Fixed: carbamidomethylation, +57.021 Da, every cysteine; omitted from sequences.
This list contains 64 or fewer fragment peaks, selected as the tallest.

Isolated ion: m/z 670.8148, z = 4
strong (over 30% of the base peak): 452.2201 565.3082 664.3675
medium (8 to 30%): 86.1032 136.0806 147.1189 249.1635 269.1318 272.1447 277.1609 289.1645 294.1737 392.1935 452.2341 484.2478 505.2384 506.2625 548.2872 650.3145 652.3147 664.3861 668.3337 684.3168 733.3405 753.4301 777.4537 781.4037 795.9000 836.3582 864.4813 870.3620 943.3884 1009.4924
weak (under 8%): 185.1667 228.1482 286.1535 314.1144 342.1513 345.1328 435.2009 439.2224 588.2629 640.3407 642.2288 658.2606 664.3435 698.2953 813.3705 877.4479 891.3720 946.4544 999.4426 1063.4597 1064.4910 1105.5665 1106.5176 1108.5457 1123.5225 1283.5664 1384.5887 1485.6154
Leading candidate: ERPTPSLNNNCTTSEDSLVLYNR (prob. 99%)
Mods: only the fixed ones
Formula: C110H178N34O42S
Share of listed intensity explained: 51%
Cleavages seen: 15 of 22
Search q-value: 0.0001
Species: Homo sapiens
Observed mass: 2679.230 Da
Order not fixed by the main ion series: E1-R2, P3-T4, P5-S6, T13-S14, E15-D16, N22-R23
Marked peaks: 286.1535 is b2, 289.1645 is y2, 435.2009 is y3-NH3, 439.2224 is b8-H2O++, 452.2201 is y3, 484.2478 is b4, 548.2872 is y4-NH3, 565.3082 is y4, 650.3145 is b6-H2O, 664.3861 is y5, 668.3337 is b6, 684.3168 is b12-NH3++, 777.4537 is y6, 781.4037 is b7, 864.4813 is y7, 877.4479 is b8-H2O, 943.3884 is b17-H2O++, 1009.4924 is b9, 1106.5176 is b10-NH3, 1108.5457 is y9, 1123.5225 is b10, 1283.5664 is b11, 1384.5887 is b12

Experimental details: This sample is of Homo sapiens origin. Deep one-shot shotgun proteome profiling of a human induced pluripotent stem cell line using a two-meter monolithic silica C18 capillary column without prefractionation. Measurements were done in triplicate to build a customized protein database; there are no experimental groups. Recorded for this sample: strain: induced pluripotent stem cell line 606A1, passage 46; material: cell lysate. The protease here was trypsin. Acquisition instrument: TripleTOF 5600.